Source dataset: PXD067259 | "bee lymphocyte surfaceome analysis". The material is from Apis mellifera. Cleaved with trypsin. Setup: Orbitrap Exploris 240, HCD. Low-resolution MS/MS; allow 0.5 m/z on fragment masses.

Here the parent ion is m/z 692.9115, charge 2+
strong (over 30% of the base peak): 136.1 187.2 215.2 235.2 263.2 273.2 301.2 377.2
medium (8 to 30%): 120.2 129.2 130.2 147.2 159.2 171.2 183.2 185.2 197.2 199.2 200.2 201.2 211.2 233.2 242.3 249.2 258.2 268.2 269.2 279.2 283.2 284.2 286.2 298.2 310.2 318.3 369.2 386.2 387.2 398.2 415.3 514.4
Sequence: LTLTALQIQQQK
Confidence in the match: 0.35
Lower-ranked matches: other (0.65)
Precursor neutral mass: 1383.808 Da
Assignments:
147.2: y1
187.2: a2
197.2: b2-H2O
215.2: b2
258.2: y2-NH3
310.2: b3-H2O